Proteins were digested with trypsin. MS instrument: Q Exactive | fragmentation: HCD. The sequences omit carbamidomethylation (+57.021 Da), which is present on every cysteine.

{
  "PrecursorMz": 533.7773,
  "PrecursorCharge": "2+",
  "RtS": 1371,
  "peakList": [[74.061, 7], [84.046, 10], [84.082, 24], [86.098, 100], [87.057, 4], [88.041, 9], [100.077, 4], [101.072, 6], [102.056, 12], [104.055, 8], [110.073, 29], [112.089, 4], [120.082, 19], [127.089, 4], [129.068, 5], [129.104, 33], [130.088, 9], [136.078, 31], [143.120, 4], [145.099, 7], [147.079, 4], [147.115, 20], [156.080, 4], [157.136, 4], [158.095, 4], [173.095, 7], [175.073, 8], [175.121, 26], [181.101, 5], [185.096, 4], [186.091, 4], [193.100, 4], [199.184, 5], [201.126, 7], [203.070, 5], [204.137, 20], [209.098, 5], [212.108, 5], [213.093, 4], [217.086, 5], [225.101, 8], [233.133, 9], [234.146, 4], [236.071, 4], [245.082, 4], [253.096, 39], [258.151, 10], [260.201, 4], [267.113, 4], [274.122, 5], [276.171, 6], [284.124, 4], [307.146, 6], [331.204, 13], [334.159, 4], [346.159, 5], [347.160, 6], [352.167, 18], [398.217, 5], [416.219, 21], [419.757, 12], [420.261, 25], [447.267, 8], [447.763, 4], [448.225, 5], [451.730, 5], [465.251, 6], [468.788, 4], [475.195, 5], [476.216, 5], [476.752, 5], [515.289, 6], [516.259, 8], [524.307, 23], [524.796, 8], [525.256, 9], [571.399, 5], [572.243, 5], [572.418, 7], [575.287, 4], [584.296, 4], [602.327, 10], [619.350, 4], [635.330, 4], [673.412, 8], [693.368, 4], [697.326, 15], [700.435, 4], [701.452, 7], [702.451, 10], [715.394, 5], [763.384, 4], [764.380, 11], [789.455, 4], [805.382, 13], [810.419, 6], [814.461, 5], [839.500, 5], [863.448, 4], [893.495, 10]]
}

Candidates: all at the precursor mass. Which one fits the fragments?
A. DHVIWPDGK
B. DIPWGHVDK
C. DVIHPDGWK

A. Ion types: b and y; matched: 7 for A, 1 for B and 2 for C.

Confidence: 99%
Fragment assignments:
y1 +K	147.115
y2 +G	204.137
y4 +PD	416.219
y7 +VIW	814.461
b2 +DH	253.096
b3 +V	352.167
b4 +I	465.251
b4^2	233.133
y1-18	129.104
y1-17	130.088
y5-18	584.296
b3-18	334.159
a1	88.041
a2	225.101
imm K-17	84.082
imm L/I	86.098
imm H	110.073